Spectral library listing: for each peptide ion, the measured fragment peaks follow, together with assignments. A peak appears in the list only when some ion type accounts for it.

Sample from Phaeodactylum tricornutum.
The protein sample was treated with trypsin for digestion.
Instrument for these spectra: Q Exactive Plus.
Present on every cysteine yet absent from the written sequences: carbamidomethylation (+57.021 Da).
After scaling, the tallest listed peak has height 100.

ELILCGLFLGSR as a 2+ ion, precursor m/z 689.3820
102.055 | 9 (a(1)); 120.080 | 19 (immonium F); 133.042 | 7 (immonium C(cam)); 158.091 | 5 (y(1)-NH3); 175.118 | 32 (y(1)); 199.180 | 15 (int LI-CO); 215.138 | 73 (a(2)); 218.058 | 4 (int CG);
225.122 | 16 (b(2)-H2O); 227.174 | 9 (int LI); 243.133 | 96 (b(2)); 261.158 | 4 (int LF); 262.151 | 5 (y(2)); 274.120 | 5 (int LC); 302.143 | 3 (y(3)-NH3); 318.180 | 4 (int GLF);
319.171 | 17 (y(3)); 331.141 | 14 (int LCG); 338.206 | 14 (b(3)-H2O); 356.216 | 23 (b(3)); 415.227 | 4 (y(4)-NH3); 432.256 | 14 (y(4)); 451.288 | 5 (b(4)-H2O); 478.210 | 4 (int CGLF);
579.321 | 25 (y(5)); 692.407 | 9 (y(6)); 749.427 | 62 (y(7)); 892.425 | 5 (y(8)-NH3); 909.457 | 100 (y(8)); 1022.541 | 79 (y(9)); 1135.624 | 21 (y(10))
Conf.: 0.99

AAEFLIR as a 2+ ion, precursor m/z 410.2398
84.045 | 8 (immonium E-H2O); 86.097 | 81 (immonium L/I); 102.055 | 29 (immonium E); 112.087 | 4 (immonium R-NH3); 115.087 | 100 (a(2)); 120.081 | 50 (immonium F); 143.081 | 71 (b(2)); 158.092 | 9 (y(1)-NH3);
173.092 | 12 (int AE-CO); 175.118 | 64 (y(1)); 199.180 | 5 (int LI-CO); 201.087 | 11 (int AE); 227.175 | 3 (int LI); 233.164 | 5 (int FL-CO); 249.122 | 11 (int EF-CO); 261.158 | 5 (int FL);
271.175 | 13 (y(2)-NH3); 272.123 | 7 (b(3)); 277.117 | 18 (int EF); 288.202 | 23 (y(2)); 372.192 | 4 (int EFL-H2O); 384.259 | 3 (y(3)-NH3); 390.201 | 3 (int EFL); 401.286 | 26 (y(3));
548.353 | 48 (y(4)); 659.388 | 9 (y(5)-H2O); 677.396 | 36 (y(5)); 748.435 | 8 (y(6))
Conf.: 0.99

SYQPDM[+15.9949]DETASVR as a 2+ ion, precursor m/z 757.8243
136.075 | 11 (immonium Y); 175.118 | 16 (y(1)); 185.091 | 4 (int PD-CO); 213.085 | 5 (int PD); 223.107 | 100 (a(2)); 251.101 | 26 (b(2)); 263.067 | 1 (int DM[+15.9949]); 274.186 | 4 (y(2));
344.189 | 1 (y(3)-NH3); 360.121 | 3 (int PDM[+15.9949]); 361.218 | 10 (y(3)); 378.092 | 1 (int DM[+15.9949]D); 379.159 | 7 (b(3)); 432.256 | 9 (y(4)); 475.147 | 4 (int PDM[+15.9949]D); 516.276 | 1 (y(5)-NH3);
520.217 | 1 (y(9)++); 533.303 | 16 (y(5)); 536.746 | 9 (y(10)-CH4SO++); 559.738 | 1 (y(10)-H2O++); 568.745 | 31 (y(10)++); 604.189 | 1 (int PDM[+15.9949]DE); 623.769 | 20 (y(11)-H2O++); 662.345 | 18 (y(6));
777.371 | 13 (y(7)); 860.406 | 15 (y(8)-CH4SO); 924.404 | 9 (y(8)); 975.431 | 9 (y(9)-CH4SO); 1039.430 | 8 (y(9)); 1072.487 | 87 (y(10)-CH4SO); 1119.452 | 1 (y(10)-NH3); 1136.486 | 57 (y(10));
1200.537 | 1 (y(11)-CH4SO); 1247.514 | 2 (y(11)-NH3)
Conf.: 0.99

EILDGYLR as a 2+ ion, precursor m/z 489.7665
84.045 | 3 (immonium E-H2O); 86.097 | 100 (immonium L/I); 88.039 | 2 (immonium D); 102.055 | 3 (a(1)); 112.087 | 1 (immonium R-NH3); 136.075 | 25 (immonium Y); 158.092 | 2 (y(1)-NH3); 175.118 | 16 (y(1));
201.123 | 5 (int LD-CO); 215.138 | 35 (a(2)); 225.122 | 3 (b(2)-H2O); 229.117 | 7 (int LD); 243.133 | 5 (b(2)); 271.175 | 5 (y(2)-NH3); 286.139 | 2 (int LDG); 288.202 | 4 (y(2));
336.118 | 2 (int DGY); 451.264 | 2 (y(3)); 508.286 | 26 (y(4)); 605.300 | 2 (y(5)-H2O); 606.290 | 1 (y(5)-NH3); 623.311 | 21 (y(5)); 736.395 | 17 (y(6))
Conf.: 0.99

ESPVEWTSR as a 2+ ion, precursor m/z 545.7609
158.092 | 20 (y(1)-NH3); 159.091 | 29 (immonium W); 175.118 | 70 (y(1)); 189.087 | 20 (a(2)); 199.071 | 18 (b(2)-H2O); 262.150 | 21 (y(2)); 296.123 | 20 (b(3)-H2O); 326.169 | 24 (int PVE);
363.197 | 36 (y(3)); 437.723 | 37 (y(7)++); 549.276 | 58 (y(4)); 660.307 | 20 (y(5)-H2O); 678.318 | 100 (y(5)); 777.389 | 39 (y(6)); 874.440 | 42 (y(7))
Conf.: 0.99